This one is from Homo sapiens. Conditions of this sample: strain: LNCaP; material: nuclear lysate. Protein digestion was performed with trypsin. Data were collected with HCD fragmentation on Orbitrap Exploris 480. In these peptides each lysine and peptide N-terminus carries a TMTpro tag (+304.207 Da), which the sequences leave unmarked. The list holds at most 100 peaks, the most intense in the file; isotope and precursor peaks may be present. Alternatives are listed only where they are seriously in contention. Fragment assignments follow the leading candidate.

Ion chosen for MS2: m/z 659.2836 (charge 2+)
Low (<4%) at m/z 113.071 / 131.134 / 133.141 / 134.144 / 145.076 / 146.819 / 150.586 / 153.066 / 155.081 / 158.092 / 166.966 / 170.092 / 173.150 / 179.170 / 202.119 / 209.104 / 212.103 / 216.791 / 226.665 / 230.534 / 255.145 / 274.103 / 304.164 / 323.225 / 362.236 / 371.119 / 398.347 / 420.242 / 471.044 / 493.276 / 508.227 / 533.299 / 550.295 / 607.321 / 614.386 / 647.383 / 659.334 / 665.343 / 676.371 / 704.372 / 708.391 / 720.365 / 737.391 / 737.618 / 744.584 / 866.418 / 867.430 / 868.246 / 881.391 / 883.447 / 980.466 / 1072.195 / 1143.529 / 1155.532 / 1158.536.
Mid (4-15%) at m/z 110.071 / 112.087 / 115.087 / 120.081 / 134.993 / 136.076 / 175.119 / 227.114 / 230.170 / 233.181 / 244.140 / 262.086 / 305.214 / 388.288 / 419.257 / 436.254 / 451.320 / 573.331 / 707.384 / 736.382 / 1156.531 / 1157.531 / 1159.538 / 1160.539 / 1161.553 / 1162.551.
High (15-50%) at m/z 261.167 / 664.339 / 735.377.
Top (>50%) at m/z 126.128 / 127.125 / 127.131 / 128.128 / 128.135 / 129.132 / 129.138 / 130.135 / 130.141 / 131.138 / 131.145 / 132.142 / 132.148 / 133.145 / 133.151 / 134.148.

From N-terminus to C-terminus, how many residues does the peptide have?
Residues: 11.

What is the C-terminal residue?
Aspartate (D).

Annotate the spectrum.
| m/z | ion |
|---|---|
| 126.128 | reporter ion |
| 127.125 | reporter ion |
| 127.131 | reporter ion |
| 128.128 | reporter ion |
| 128.135 | reporter ion |
| 129.132 | reporter ion |
| 129.138 | reporter ion |
| 130.135 | reporter ion |
| 130.141 | reporter ion |
| 131.134 | reporter ion |
| 131.138 | reporter ion |
| 131.145 | reporter ion |
| 132.142 | reporter ion |
| 132.148 | reporter ion |
| 133.141 | reporter ion |
| 133.145 | reporter ion |
| 133.151 | reporter ion |
| 134.144 | reporter ion |
| 134.148 | reporter ion |
| 274.103 | y3-CH4SO |
| 305.214 | whole tag |
| 436.254 | b1 |
| 493.276 | b2 |
| 550.295 | b3 |
| 607.321 | b4 |
| 664.339 | b5 |
| 665.343 | b5 isotope |
| 707.384 | a6 |
| 708.391 | a6 isotope |
| 735.377 | b6 |
| 736.382 | b6 isotope |
| 737.391 | b6 2nd isotope |
| 866.418 | b7 |
| 980.466 | b8 |

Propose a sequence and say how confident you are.
MGGGGAMNM(ox)GD, probability 0.99

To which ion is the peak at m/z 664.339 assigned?
m/z 664.339 represents b5, namely the first 5 residues (MGGGG), charge 1+.

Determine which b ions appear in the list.
b1, b2, b3, b4, b5, b6, b7 and b8.

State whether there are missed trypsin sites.
The peptide contains none.

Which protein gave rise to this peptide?
Splicing factor, proline- and glutamine-rich (SFPQ, P23246), residues 612 to 622.